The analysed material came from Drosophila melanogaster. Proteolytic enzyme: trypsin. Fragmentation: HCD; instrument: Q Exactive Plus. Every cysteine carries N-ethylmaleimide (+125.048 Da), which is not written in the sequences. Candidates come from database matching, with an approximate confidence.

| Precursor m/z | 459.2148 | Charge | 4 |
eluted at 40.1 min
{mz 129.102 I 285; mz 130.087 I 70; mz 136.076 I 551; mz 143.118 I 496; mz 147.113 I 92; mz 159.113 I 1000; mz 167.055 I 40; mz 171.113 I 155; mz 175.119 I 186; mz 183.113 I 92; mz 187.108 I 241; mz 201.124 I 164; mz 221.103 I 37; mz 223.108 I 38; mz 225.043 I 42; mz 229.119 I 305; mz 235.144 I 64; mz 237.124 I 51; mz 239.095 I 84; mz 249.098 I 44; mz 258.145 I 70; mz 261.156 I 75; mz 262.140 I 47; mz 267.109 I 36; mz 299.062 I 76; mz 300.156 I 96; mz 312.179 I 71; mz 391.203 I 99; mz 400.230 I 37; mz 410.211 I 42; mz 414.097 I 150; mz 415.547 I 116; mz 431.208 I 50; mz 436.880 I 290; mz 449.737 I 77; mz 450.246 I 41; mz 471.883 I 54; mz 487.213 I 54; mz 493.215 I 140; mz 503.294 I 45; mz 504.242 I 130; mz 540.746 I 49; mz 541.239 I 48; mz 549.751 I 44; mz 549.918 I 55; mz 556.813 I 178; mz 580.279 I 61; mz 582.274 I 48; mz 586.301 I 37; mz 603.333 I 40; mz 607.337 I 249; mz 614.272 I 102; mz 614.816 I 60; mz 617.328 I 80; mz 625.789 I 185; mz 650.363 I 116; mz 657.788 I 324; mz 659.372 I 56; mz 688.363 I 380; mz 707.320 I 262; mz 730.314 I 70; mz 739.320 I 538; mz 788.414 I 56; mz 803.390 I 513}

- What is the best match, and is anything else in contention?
  SVAVYSEQDKM[+15.9949]HMHR (95%)

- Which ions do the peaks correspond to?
  Y immonium	136.076
a2	159.113
y1	175.119
b2	187.108
b3	258.145
y2	312.179
y11+++	493.215
y8-H2O++	540.746
y8-NH3++	541.239
y8++	549.751
y13+++	549.918
y4	580.279
y9-CH4SO++	582.274
y9++	614.272
y10-CH4SO++	625.789
y10++	657.788
y11-CH4SO++	707.320
y11-H2O++	730.314
y11++	739.320

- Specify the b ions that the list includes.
  b2 and b3.

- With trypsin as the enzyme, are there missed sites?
  Yes; the enzyme missed 1, after K10.

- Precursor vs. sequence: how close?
  Computed m/z 459.2147, giving +0.2 ppm error.